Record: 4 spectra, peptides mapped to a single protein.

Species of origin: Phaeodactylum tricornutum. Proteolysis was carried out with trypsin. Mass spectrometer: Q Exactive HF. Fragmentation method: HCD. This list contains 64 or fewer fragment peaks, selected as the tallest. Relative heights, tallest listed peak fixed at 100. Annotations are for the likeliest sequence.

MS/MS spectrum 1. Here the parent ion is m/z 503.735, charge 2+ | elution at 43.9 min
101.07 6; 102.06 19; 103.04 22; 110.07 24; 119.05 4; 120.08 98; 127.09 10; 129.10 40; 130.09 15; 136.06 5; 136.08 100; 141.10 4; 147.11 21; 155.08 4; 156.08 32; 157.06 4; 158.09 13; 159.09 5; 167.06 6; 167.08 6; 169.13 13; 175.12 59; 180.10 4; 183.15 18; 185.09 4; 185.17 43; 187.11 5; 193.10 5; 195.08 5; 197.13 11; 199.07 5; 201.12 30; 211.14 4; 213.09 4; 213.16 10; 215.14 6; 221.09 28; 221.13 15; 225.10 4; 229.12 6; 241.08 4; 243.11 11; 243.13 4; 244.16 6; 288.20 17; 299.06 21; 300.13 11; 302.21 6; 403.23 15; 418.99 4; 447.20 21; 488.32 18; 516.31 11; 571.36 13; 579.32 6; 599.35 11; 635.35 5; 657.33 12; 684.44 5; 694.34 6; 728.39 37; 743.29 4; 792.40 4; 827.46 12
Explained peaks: 156.08 (y1 +H); 243.11 (y2 +S); 300.13 (y3 +G); 447.20 (y4 +F); 657.33 (y6 +PL); 221.09 (b2 +YG); 225.10 (y2-H2O); 193.10 (a2); 102.06 (immonium E); 110.07 (immonium H); 120.08 (immonium F); 136.08 (immonium Y)
Top candidate: YGEPLFGSH [very high]

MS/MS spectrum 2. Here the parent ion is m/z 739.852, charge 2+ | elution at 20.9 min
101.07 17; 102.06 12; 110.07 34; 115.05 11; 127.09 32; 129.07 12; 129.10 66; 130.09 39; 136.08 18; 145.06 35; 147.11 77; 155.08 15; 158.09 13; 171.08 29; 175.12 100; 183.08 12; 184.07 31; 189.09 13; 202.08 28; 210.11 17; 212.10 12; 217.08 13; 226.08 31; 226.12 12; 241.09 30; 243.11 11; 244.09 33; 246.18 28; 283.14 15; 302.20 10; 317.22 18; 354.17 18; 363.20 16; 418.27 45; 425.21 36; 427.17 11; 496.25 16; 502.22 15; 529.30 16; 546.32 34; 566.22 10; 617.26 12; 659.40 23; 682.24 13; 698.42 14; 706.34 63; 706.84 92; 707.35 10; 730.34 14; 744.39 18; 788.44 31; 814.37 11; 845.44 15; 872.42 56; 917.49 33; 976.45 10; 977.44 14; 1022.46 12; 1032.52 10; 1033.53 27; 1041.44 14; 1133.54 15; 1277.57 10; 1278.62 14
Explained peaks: 147.11 (y1 +K); 246.18 (y2 +V); 317.22 (y3 +A); 418.27 (y4 +T); 546.32 (y5 +Q); 659.40 (y6 +I); 788.44 (y7 +E); 917.49 (y8 +E); 1032.52 (y9 +D); 115.05 (b2 +GG); 202.08 (b3 +S); 129.10 (y1-H2O); 130.09 (y1-NH3); 529.30 (y5-NH3); 184.07 (b3-H2O); 241.09 (b4-H2O); 101.07 (immonium Q); 102.06 (immonium E)
Top candidate: GGSGSTDEEIQTAVK [very high]

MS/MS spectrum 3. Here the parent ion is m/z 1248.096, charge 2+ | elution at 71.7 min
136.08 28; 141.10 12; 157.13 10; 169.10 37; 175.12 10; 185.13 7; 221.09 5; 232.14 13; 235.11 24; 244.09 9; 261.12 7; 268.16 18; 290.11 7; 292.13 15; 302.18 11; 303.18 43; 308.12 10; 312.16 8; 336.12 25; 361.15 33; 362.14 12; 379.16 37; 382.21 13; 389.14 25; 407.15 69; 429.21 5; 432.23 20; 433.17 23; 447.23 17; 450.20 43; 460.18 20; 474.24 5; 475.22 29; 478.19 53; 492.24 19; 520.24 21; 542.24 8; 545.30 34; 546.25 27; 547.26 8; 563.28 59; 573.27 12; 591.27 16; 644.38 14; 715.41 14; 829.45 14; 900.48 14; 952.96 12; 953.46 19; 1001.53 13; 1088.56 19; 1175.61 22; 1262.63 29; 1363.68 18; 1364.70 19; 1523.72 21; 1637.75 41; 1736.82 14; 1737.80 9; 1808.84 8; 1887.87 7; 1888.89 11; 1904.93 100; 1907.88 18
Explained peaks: 175.12 (y1 +R); 232.14 (y2 +G); 303.18 (y3 +A); 545.30 (y5 +LE); 644.38 (y6 +V); 715.41 (y7 +A); 829.45 (y8 +N); 900.48 (y9 +A); 1001.53 (y10 +T); 1088.56 (y11 +S); 1175.61 (y12 +S); 1262.63 (y13 +S); 1363.68 (y14 +T); 1523.72 (y15 +C(cam)); 1637.75 (y16 +N); 1736.82 (y17 +V); 1904.93 (y19 +PA); 952.96 (y19++); 244.09 (b3 +AN(deam)G); 407.15 (b4 +Y); 478.19 (b5 +A); 591.27 (b6 +I); 1887.87 (y19-NH3); 389.14 (b4-H2O); 460.18 (b5-H2O); 573.27 (b6-H2O); 379.16 (a4); 450.20 (a5); 563.28 (a6); 141.10 (int(PA-CO)); 157.13 (int(AI-CO)); 169.10 (int(PA)); 185.13 (int(AI)); 221.09 (int(GY)); 235.11 (int(YA)); 268.16 (int(PAV)); 292.13 (int(GYA)); 336.12 (int(N(deam)GY)); 382.21 (int(PAVN)); 542.24 (int(PAVNC(cam))); 136.08 (immonium Y); 953.46 (y19++ 13C); 1364.70 (y14 13C); 1888.89 (y19-NH3 13C)
Top candidate: AN(deam)GYAIPAVNC(cam)TSSSTANAVLEAGR [high]

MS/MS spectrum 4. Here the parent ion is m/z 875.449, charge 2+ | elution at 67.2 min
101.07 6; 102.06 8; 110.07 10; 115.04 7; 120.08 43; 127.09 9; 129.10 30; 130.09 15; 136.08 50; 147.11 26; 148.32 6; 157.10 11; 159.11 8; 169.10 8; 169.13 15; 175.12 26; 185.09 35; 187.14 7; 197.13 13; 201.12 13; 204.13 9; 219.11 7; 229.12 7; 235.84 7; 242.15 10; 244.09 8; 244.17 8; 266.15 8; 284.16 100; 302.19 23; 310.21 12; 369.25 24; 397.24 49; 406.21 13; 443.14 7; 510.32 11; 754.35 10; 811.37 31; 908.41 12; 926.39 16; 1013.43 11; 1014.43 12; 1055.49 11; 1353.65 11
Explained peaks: 147.11 (y1 +K); 204.13 (y2 +G); 406.21 (y4 +MA); 754.35 (y8); 811.37 (y9 +G); 926.39 (y10 +N(deam)); 1013.43 (y11 +S); 1353.65 (y14 +IQV); 185.09 (b2 +SP); 284.16 (b3 +V); 397.24 (b4 +I); 510.32 (b5 +I); 129.10 (y1-H2O); 130.09 (y1-NH3); 908.41 (y10-H2O); 266.15 (b3-H2O); 157.10 (a2); 369.25 (a4); 169.13 (int(PV-CO)); 197.13 (int(PV)); 242.15 (int(IQ)); 310.21 (int(PVI)); 101.07 (immonium Q); 120.08 (immonium F); 1014.43 (y11 13C)
Top candidate: SPVIIQVSN(deam)GGGSFMAGK [very high]

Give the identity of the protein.
fructose-bisphosphate aldolase (Fba3, B7G4R3).

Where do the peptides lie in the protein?
ANGYAIPAVNCTSSSTANAVLEAGR (27-51), SPVIIQVSNGGGSFMAGK (55-72), YGEPLFGSH (131-139), GGSGSTDEEIQTAVK (264-278).

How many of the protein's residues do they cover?
Coverage by residue: 67 of 400 (17%).